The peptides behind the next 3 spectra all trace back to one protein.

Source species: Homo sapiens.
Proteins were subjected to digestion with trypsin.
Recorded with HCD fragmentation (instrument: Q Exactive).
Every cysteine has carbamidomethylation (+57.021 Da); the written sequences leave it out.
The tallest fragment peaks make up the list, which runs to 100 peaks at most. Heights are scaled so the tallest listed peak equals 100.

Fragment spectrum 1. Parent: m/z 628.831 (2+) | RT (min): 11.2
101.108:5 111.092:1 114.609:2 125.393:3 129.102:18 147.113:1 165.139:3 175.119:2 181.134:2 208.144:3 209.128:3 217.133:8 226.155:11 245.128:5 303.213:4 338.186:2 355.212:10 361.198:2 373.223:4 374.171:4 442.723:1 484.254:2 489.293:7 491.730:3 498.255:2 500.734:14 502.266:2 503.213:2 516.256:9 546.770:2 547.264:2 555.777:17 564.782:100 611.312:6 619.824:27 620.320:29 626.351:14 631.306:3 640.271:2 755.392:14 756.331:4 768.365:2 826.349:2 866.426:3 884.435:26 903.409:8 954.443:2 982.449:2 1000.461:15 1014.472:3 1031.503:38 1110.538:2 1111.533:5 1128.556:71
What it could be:
* KPFEEHWRK 99%
Explained peaks:
- 101.108: a1
- 129.102: y1-H2O
- 147.113: y1
- 208.144: b2-H2O
- 209.128: b2-NH3
- 217.133: internal-PF-CO
- 226.155: b2
- 245.128: internal-PF
- 303.213: y2
- 355.212: b3-H2O
- 373.223: b3
- 374.171: internal-PFE
- 442.723: y6++
- 484.254: b4-H2O
- 489.293: y3
- 502.266: b4
- 503.213: internal-PFEE
- 516.256: y7++
- 546.770: b8-H2O++
- 547.264: b8-NH3++
- 555.777: b8++
- 564.782: y8++
- 619.824: p-H2O++
- 620.320: p-NH3++
- 626.351: y4
- 631.306: b5
- 640.271: internal-PFEEH
- 755.392: y5
- 768.365: b6
- 826.349: internal-PFEEHW
- 866.426: y6-H2O
- 884.435: y6
- 954.443: b7
- 1014.472: y7-NH3
- 1031.503: y7
- 1110.538: b8
- 1111.533: y8-NH3
- 1128.556: y8

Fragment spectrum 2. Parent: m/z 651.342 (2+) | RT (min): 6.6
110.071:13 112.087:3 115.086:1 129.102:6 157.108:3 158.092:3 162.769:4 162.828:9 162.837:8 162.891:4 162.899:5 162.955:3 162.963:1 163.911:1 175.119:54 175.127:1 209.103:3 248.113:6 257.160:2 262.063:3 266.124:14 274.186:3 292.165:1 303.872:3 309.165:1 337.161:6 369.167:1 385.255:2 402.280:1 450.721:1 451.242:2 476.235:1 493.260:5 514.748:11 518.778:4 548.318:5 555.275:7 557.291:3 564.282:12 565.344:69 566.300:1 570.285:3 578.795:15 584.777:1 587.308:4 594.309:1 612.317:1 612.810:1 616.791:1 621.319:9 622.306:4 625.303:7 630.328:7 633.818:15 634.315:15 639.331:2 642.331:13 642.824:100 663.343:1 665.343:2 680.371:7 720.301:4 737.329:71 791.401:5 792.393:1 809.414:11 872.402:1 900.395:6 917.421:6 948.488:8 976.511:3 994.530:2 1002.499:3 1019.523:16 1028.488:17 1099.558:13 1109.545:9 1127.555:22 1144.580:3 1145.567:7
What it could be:
* GAHAREDYKVR 99%
Explained peaks:
- 110.071: Imm-H
- 112.087: Imm-R-NH3
- 157.108: y1-H2O
- 158.092: y1-NH3
- 175.119: y1
- 209.103: internal-AH
- 248.113: b3-H2O
- 257.160: y2-NH3
- 266.124: b3
- 274.186: y2
- 292.165: internal-YK
- 309.165: a4
- 337.161: b4
- 369.167: b7++
- 385.255: y3-NH3
- 402.280: y3
- 476.235: b5-NH3
- 493.260: b5
- 514.748: b9++
- 518.778: y8++
- 548.318: y4-NH3
- 555.275: b10-H2O++
- 564.282: b10++
- 565.344: y4
- 578.795: y9-NH3++
- 587.308: y9++
- 594.309: a6
- 622.306: b6
- 642.331: p-H2O++
- 642.824: p-NH3++
- 663.343: y5-NH3
- 680.371: y5
- 720.301: b7-NH3
- 737.329: b7
- 791.401: y6-H2O
- 792.393: y6-NH3
- 809.414: y6
- 872.402: a8
- 900.395: b8
- 948.488: y7-NH3
- 1019.523: y8-NH3
- 1028.488: b9
- 1099.558: a10
- 1109.545: b10-H2O
- 1127.555: b10

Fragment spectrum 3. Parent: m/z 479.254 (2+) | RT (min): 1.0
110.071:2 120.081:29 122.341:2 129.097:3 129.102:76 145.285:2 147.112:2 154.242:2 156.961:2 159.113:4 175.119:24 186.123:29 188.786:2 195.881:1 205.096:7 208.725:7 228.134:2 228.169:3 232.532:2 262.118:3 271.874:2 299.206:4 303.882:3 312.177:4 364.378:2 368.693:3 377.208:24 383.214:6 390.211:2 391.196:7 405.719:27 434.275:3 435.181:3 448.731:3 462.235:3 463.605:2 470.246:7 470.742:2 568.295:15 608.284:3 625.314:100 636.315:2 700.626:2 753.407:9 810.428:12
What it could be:
* FGKGGQAHR 99%
Explained peaks:
- 110.071: Imm-H
- 120.081: Imm-F
- 175.119: y1
- 186.123: internal-GK
- 205.096: b2
- 312.177: y2
- 368.693: y7-NH3++
- 377.208: y7++
- 383.214: y3
- 390.211: b4
- 405.719: y8++
- 470.246: p-H2O++
- 470.742: p-NH3++
- 568.295: y5
- 608.284: y6-NH3
- 625.314: y6
- 753.407: y7
- 810.428: y8

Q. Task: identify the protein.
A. Succinate dehydrogenase [ubiquinone] flavoprotein subunit, mitochondrial (SDHA, P31040).

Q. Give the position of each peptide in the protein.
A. FGKGGQAHR (180-188), GAHAREDYKVR (590-600), KPFEEHWRK (616-624).

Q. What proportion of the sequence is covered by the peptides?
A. 29 of 664 residues (4%).